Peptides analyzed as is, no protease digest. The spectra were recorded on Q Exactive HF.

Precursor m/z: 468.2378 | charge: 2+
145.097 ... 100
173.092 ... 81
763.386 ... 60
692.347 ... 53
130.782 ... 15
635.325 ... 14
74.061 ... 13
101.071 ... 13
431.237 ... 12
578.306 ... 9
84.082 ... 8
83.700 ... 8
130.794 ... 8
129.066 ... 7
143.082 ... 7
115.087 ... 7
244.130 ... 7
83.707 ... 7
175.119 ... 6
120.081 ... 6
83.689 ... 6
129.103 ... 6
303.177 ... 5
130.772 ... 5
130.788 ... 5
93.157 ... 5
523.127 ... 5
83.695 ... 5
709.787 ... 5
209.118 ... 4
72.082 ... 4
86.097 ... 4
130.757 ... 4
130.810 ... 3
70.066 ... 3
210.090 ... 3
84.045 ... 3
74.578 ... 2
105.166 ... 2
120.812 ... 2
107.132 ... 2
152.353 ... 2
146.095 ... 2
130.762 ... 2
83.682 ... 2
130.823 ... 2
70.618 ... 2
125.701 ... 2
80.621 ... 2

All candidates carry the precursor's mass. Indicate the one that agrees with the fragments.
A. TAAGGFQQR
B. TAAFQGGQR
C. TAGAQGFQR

A, sequence TAAGGFQQR. For the b and y ions, the match counts are 9 for A, 7 for B and 5 for C.

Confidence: 99%
Ions assigned: 175.119 = y(1); 303.177 = y(2); 431.237 = y(3); 578.306 = y(4); 635.325 = y(5); 692.347 = y(6); 763.386 = y(7); 173.092 = b(2); 244.130 = b(3); 74.061 = a(1); 145.097 = a(2); 115.087 = int(AA-28); 129.066 = int(AG); 143.082 = int(AA); 84.045 = Imm-Q-17; 101.071 = Imm-Q; 120.081 = Imm-F